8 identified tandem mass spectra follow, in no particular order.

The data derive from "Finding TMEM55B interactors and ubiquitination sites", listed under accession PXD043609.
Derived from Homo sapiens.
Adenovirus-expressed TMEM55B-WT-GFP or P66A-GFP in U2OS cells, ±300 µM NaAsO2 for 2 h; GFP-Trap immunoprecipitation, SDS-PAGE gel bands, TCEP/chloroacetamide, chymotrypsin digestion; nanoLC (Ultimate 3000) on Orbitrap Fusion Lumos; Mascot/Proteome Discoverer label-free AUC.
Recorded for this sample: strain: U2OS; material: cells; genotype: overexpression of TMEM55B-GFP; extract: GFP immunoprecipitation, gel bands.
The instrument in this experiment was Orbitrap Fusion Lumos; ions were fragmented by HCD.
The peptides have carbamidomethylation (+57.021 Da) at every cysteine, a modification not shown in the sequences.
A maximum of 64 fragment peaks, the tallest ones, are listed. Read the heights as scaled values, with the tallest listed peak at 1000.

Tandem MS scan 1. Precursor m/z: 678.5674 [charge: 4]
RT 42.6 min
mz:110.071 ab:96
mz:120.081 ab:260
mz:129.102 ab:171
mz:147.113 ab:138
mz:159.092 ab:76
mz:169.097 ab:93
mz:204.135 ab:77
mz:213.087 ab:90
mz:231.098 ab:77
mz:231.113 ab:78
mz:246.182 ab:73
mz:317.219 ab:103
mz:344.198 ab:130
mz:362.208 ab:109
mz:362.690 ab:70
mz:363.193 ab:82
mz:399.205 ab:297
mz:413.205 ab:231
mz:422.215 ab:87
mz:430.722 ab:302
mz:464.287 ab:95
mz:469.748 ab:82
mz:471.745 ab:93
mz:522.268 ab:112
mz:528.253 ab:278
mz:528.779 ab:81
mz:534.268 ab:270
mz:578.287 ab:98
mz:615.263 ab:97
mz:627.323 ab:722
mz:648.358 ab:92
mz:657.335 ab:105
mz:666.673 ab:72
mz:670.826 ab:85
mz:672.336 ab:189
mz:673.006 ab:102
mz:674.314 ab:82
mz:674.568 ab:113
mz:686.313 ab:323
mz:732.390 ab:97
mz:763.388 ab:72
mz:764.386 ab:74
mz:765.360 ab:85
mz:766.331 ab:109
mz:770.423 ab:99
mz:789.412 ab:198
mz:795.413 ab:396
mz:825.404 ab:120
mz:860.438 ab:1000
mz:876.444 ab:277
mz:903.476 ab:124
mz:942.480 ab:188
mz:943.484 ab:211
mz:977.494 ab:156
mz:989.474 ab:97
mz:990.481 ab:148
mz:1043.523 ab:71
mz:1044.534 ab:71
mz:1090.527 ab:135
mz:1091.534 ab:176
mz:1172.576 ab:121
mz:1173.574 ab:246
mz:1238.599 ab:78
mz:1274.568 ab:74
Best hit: RPTFEGHIEICPPGMSHSACSVNK
How sure: 90%
Calculated mass: 2710.2414 Da
Observed mass: 2710.240 Da
Order taken from the database: R1-H7, P13-H17, S18-N23
Annotation: y1+ (147.113) | y7+ (765.360) | y12+ (1274.568) | y13++ (686.313) | y14++ (766.331) | b7+ (825.404) | b7++ (413.205) | b8++ (469.748) | b9++ (534.268) | b11++ (670.826) | y1-H2O+ (129.102) | precursor-NH3++++ (674.314) | imm(H) (110.071) | imm(F) (120.081) | precursor-NH3++++ 13C (674.568)

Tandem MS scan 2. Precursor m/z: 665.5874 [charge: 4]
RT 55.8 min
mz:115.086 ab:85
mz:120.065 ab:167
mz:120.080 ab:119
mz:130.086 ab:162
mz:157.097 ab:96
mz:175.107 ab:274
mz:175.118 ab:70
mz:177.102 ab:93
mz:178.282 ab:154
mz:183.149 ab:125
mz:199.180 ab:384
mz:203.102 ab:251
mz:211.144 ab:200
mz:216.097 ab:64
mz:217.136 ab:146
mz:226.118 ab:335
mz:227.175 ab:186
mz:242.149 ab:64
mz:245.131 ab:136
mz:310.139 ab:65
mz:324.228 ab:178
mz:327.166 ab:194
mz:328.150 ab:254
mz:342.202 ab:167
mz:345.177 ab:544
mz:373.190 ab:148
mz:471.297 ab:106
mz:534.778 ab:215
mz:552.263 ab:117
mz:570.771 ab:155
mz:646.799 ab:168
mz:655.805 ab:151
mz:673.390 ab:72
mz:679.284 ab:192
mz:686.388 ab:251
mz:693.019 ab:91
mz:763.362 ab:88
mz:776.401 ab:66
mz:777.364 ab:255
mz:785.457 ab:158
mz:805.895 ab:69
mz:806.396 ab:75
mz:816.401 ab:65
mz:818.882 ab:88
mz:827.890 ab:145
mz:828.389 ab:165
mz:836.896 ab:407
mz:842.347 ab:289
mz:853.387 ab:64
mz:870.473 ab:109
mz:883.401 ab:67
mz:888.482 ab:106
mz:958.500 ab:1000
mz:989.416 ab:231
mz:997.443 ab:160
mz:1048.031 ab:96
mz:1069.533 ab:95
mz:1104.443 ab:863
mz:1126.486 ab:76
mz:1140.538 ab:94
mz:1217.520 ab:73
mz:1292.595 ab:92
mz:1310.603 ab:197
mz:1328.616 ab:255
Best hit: TTPLLFSQVPGPGGHHHSLYSTPQT
How sure: 90%
Calculated mass: 2658.3190 Da
Observed mass: 2658.320 Da
Order taken from the database: P3-F6, S7-Q8, P10-T22, P23-Q24
Annotation: y1+ (120.065) | y3+ (345.177) | y16++ (836.896) | b2+ (203.102) | b6+ (673.390) | b8+ (888.482) | y3-H2O+ (327.166) | y3-NH3+ (328.150) | y16-H2O++ (827.890) | b8-H2O+ (870.473) | a2+ (175.107) | internal PLL (324.228) | internal PLLF (471.297) | internal PLLFSQ (686.388) | imm(F) (120.080) | y16-H2O++ 13C (828.389)

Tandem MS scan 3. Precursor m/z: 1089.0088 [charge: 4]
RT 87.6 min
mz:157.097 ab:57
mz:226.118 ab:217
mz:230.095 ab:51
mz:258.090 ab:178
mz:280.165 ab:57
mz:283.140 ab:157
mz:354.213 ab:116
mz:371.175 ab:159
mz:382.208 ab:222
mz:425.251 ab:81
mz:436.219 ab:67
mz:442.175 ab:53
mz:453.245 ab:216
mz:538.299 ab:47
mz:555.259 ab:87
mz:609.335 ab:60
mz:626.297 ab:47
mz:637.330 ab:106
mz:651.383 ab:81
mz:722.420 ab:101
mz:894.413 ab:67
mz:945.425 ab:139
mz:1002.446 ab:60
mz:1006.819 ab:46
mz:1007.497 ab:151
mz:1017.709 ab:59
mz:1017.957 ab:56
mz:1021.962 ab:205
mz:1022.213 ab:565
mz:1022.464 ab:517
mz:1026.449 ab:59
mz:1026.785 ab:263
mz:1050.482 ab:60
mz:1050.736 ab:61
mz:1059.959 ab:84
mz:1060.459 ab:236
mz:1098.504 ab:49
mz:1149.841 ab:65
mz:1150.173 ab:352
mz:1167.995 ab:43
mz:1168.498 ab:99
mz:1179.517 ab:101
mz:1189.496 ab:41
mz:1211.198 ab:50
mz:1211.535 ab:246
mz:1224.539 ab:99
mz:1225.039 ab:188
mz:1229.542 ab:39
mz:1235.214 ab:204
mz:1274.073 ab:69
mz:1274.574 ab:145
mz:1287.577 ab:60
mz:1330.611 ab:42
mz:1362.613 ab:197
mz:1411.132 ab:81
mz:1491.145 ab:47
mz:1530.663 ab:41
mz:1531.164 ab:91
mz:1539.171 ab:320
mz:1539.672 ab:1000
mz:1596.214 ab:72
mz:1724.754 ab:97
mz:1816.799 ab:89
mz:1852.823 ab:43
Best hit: GVIPQGVAPSPCIPCCLVLTDDRLFTCHEDCQTSFFR
How sure: 90%
Calculated mass: 4351.9945 Da
Observed mass: 4352.006 Da
Order taken from the database: G1-V2, I3-V7, P9-S10, P11-I13, P14-C16, T20-D21, R23-H28, C31-R37
Annotation: y7+ (945.425) | y8+ (1060.459) | y9+ (1189.496) | y15++ (1002.446) | y16++ (1059.959) | y18++ (1167.995) | y19++ (1224.539) | y20++ (1274.073) | y21++ (1330.611) | y24++ (1539.171) | y24+++ (1026.449) | y27+++ (1149.841) | y29+++ (1211.198) | b2+ (157.097) | b7+ (651.383) | b8+ (722.420) | y24-NH3++ (1530.663) | y18++ 13C (1168.498) | y19++ 13C (1225.039) | y20++ 13C (1274.574) | y24-NH3++ 13C (1531.164) | y24++ 13C (1539.672)

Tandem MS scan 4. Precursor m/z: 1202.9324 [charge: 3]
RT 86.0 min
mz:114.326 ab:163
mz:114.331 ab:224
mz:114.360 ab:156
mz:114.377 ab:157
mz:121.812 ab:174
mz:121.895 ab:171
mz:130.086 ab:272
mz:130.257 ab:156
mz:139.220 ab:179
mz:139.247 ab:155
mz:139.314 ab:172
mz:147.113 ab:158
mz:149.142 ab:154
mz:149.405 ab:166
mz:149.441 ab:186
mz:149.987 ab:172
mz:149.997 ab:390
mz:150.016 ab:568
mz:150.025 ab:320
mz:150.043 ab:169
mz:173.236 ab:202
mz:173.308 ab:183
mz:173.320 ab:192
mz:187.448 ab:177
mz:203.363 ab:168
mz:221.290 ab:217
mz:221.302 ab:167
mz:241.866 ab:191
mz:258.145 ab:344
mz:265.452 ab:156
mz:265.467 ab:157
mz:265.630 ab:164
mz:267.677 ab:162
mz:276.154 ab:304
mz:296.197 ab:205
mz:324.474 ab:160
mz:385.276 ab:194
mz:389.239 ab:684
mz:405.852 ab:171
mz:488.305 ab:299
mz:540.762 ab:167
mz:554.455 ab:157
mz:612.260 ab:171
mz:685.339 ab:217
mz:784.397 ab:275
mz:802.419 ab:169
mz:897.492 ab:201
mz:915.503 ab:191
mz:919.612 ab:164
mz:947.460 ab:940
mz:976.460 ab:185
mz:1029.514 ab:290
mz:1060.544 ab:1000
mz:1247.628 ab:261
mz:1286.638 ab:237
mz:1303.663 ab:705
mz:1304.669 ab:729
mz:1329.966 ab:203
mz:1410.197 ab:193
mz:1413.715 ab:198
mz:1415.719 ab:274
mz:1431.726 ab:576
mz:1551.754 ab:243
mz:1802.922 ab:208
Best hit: VTITNCLLMNSVTVEEGSNIQGSVICNNAVIEK
How sure: 90%
Calculated mass: 3605.7739 Da
Observed mass: 3605.775 Da
Order taken from the database: V1-L7, M9-S11, V12-E16, G17-I20, G22-V24, C26-A29
Annotation: y1+ (147.113) | y2+ (276.154) | y3+ (389.239) | y4+ (488.305) | y8+ (947.460) | y9+ (1060.544) | y12+ (1303.663) | y13+ (1431.726) | y17+ (1802.922) | b7+ (802.419) | b8+ (915.503) | b11+ (1247.628) | y1-NH3+ (130.086) | y2-H2O+ (258.145) | y12-NH3+ (1286.638) | y13-H2O+ (1413.715) | b3-H2O+ (296.197) | b7-H2O+ (784.397) | b8-H2O+ (897.492) | b9-NH3+ (1029.514) | y12+ 13C (1304.669)

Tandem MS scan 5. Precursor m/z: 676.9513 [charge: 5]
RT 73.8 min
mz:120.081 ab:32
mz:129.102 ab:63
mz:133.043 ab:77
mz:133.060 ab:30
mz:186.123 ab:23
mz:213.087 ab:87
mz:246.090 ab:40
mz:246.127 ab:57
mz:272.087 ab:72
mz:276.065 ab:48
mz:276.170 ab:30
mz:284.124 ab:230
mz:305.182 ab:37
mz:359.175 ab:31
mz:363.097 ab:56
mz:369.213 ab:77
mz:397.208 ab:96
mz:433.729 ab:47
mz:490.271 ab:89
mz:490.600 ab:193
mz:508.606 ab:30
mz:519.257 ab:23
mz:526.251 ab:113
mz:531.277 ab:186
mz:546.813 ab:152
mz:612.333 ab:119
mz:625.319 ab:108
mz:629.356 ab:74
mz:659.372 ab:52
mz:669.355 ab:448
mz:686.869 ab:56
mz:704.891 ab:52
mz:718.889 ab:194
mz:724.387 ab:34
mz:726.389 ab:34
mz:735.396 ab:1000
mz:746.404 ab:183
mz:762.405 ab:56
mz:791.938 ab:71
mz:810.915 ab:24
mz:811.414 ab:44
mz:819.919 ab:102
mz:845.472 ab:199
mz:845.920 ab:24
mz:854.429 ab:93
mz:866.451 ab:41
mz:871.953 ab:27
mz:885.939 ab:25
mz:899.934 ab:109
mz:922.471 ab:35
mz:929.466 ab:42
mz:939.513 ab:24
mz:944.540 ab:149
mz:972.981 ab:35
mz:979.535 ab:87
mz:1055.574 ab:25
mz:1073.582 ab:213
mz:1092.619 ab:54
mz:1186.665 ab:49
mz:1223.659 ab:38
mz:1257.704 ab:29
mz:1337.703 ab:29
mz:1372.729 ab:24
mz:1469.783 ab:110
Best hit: FKENPHLIIMNVSDCIPDAIEVVSKPEGTK
How sure: 99%
Calculated mass: 3379.7156 Da
Observed mass: 3379.720 Da
Order taken from the database: F1-K2, E3-N4, H6-L7, P26-E27, G28-K30
Annotation: y3+ (305.182) | y5+ (531.277) | y6+ (659.372) | y7+ (746.404) | y8+ (845.472) | y9+ (944.540) | y10+ (1073.582) | y11+ (1186.665) | y12+ (1257.704) | y12++ (629.356) | y13+ (1372.729) | y13++ (686.869) | y14+ (1469.783) | y14++ (735.396) | y14+++ (490.600) | y15++ (791.938) | y16++ (871.953) | y17++ (929.466) | y18++ (972.981) | y25+++ (922.471) | b2+ (276.170) | b4+ (519.257) | b7+ (866.451) | b7++ (433.729) | b8+ (979.535) | b8++ (490.271) | b9+ (1092.619) | b9++ (546.813) | b10+ (1223.659) | b10++ (612.333) | b11+ (1337.703) | b11++ (669.355) | b12++ (718.889) | b13++ (762.405) | b13+++ (508.606) | b14++ (819.919) | b15++ (899.934) | y1-H2O+ (129.102) | y10-H2O+ (1055.574) | y14-H2O++ (726.389) | b14-H2O++ (810.915) | internal PD (213.087) | internal MN (246.090) | internal DC (276.065) | internal PDA (284.124) | internal IMN (359.175) | internal SDC (363.097) | internal IPDA (397.208) | internal PDAIE (526.251) | internal PDAIEV (625.319) | imm(F) (120.081) | imm(C(cam)) (133.043) | b14-H2O++ 13C (811.414)

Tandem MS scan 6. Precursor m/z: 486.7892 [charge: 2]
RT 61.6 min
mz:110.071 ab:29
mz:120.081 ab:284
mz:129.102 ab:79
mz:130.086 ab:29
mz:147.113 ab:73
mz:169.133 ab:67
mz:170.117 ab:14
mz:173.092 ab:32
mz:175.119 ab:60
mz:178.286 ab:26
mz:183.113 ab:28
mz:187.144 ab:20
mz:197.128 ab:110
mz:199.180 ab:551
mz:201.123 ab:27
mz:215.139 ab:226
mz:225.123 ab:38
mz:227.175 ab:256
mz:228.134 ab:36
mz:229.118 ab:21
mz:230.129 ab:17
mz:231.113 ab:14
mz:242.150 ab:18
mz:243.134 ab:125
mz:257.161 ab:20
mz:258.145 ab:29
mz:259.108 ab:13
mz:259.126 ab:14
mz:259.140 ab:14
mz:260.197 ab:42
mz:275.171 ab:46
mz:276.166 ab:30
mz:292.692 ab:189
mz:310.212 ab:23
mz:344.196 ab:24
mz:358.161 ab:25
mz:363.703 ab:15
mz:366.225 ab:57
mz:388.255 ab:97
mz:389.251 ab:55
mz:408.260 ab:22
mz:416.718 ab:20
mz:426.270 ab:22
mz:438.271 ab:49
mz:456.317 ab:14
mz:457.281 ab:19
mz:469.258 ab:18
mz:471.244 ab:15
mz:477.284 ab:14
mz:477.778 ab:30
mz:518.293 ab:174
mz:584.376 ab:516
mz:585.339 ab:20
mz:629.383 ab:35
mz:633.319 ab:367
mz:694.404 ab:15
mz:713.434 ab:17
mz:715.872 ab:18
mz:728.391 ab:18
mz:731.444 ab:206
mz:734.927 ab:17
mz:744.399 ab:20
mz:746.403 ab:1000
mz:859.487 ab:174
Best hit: LLLDEITR
How sure: 99%
Calculated mass: 971.5651 Da
Observed mass: 971.564 Da
Order taken from the database: none
Annotation: y1+ (175.119) | y2+ (276.166) | y3+ (389.251) | y4+ (518.293) | y5+ (633.319) | y6+ (746.403) | y7+ (859.487) | b2+ (227.175) | y2-NH3+ (259.140) | y6-H2O+ (728.391) | a2+ (199.180) | internal IT-CO (187.144) | internal IT-H2O (197.128) | internal LD-CO (201.123) | internal IT (215.139) | internal EI-H2O (225.123) | internal LD (229.118) | internal EI (243.134) | internal LDE (358.161) | internal LLDE (471.244)

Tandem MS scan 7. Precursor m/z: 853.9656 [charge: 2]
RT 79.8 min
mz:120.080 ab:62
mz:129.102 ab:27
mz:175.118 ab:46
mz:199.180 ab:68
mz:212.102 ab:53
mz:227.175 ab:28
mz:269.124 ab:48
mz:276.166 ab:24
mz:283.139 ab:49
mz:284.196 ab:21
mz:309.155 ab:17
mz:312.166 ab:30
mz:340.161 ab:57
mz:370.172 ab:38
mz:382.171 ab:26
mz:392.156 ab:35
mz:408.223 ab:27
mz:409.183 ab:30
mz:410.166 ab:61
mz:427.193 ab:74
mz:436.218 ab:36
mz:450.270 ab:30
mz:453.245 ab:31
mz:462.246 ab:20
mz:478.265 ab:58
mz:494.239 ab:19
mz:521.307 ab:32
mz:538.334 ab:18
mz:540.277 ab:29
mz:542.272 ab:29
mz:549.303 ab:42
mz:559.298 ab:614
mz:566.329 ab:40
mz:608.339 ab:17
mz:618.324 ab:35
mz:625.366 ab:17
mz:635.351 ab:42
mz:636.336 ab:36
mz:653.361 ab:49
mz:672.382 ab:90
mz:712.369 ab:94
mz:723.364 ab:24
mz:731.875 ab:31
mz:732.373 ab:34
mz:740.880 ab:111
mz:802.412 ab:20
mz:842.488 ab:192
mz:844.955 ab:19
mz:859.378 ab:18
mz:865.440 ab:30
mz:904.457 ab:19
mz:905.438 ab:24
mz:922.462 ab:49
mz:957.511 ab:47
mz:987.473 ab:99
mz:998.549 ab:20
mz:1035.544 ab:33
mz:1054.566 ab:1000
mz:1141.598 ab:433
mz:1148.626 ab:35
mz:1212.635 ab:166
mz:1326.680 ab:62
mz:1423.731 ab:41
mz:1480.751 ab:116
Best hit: LLGPNASPDGLIPWTR
How sure: 99%
Calculated mass: 1705.9152 Da
Observed mass: 1705.917 Da
Order taken from the database: none
Annotation: y1+ (175.118) | y2+ (276.166) | y3+ (462.246) | y4+ (559.298) | y5+ (672.382) | y7+ (842.488) | y8+ (957.511) | y9+ (1054.566) | y10+ (1141.598) | y11+ (1212.635) | y12+ (1326.680) | y13+ (1423.731) | y13++ (712.369) | y14+ (1480.751) | y14++ (740.880) | b2+ (227.175) | b3+ (284.196) | b6+ (566.329) | b7+ (653.361) | b9+ (865.440) | b10+ (922.462) | b11+ (1035.544) | b12+ (1148.626) | y4-NH3+ (542.272) | y14-H2O++ (731.875) | y14-NH3++ (732.373) | b5-NH3+ (478.265) | b6-NH3+ (549.303) | b7-H2O+ (635.351) | b7-NH3+ (636.336) | b10-H2O+ (904.457) | b10-NH3+ (905.438) | a2+ (199.180) | a6+ (538.334) | a7+ (625.366) | precursor-H2O++ (844.955) | internal PN (212.102) | internal GPN (269.124) | internal PNA (283.139) | internal GPNA (340.161) | internal PNAS (370.172)

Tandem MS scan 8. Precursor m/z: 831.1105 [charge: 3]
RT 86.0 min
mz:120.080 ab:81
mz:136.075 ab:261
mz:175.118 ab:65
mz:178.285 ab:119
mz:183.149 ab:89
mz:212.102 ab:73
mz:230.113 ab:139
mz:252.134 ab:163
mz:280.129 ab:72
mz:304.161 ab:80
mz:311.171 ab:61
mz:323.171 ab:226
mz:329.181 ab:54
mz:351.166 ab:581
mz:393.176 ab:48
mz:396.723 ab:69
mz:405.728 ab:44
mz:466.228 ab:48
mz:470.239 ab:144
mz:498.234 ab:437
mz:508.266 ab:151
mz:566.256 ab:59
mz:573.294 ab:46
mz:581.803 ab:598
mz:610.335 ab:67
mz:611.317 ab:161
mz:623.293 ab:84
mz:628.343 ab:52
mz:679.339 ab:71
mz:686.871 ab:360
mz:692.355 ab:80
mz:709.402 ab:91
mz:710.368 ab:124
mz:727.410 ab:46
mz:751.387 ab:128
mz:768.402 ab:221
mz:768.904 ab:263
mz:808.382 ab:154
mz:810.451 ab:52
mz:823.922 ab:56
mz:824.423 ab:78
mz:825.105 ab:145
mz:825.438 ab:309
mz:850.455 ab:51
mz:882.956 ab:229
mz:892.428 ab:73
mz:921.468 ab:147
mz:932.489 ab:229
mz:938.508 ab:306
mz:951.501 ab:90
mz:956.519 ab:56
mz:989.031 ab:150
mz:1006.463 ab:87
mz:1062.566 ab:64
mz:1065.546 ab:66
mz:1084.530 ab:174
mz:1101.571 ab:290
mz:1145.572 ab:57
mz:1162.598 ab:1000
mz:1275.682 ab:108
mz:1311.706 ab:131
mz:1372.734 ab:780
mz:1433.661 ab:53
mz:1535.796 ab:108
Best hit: QPAAFIVTQYPLPNTVKDFWR
How sure: 99%
Calculated mass: 2490.3060 Da
Observed mass: 2490.310 Da
Order taken from the database: Q1-A4, T8-Q9, F19-W20
Annotation: y1+ (175.118) | y3+ (508.266) | y4+ (623.293) | y5+ (751.387) | y6+ (850.455) | y7+ (951.501) | y8+ (1065.546) | y9+ (1162.598) | y9++ (581.803) | y10+ (1275.682) | y11+ (1372.734) | y11++ (686.871) | y12+ (1535.796) | y12++ (768.402) | y14++ (882.956) | y15++ (932.489) | y16++ (989.031) | y17++ (1062.566) | b6+ (628.343) | b7+ (727.410) | b9+ (956.519) | y9-NH3+ (1145.572) | y9-NH3++ (573.294) | y13-NH3++ (823.922) | b3-NH3+ (280.129) | b4-NH3+ (351.166) | b5-NH3+ (498.234) | b6-H2O+ (610.335) | b6-NH3+ (611.317) | b7-H2O+ (709.402) | b8-H2O+ (810.451) | b9-H2O+ (938.508) | b10-H2O+ (1101.571) | b12-H2O+ (1311.706) | precursor-H2O+++ (825.105) | precursor-NH3+++ (825.438) | internal PN (212.102) | internal TQ (230.113) | internal VTQ-H2O (311.171) | internal VTQ (329.181) | internal TQY (393.176) | imm(F) (120.080) | imm(Y) (136.075) | y12++ 13C (768.904) | y13-NH3++ 13C (824.423)